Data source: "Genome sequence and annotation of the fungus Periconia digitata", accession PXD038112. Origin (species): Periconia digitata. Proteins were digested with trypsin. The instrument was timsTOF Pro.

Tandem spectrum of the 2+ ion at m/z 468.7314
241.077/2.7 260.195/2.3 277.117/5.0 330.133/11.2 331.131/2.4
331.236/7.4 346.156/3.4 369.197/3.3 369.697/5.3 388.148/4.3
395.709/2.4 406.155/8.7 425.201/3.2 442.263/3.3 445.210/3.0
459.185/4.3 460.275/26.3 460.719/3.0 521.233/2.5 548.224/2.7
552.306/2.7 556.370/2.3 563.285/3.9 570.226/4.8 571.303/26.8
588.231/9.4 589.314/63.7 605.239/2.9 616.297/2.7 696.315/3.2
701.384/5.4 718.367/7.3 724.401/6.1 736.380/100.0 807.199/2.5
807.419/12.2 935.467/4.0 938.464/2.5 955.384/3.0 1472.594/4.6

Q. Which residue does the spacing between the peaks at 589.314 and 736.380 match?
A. Gap: 147.066 | Match: phenylalanine (F) | Residue mass: 147.068

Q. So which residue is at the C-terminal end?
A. Lysine, written K.

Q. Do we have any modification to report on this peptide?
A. No reportable modification.

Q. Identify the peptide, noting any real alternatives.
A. EAFEEALK [0.99]

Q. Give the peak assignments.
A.
y(2)	260.195
FE internal	277.117
y(3)	331.236
FEE-H2O internal	388.148
FEE internal	406.155
y(4)-H2O	442.263
b(4)-H2O	459.185
y(4)	460.275
y(5)-H2O	571.303
b(5)-H2O	588.231
y(5)	589.314
y(6)-H2O	718.367
y(6)	736.380
y(7)	807.419

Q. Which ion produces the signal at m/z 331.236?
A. m/z 331.236 represents y(3), namely the last 3 residues (ALK), charge 1+.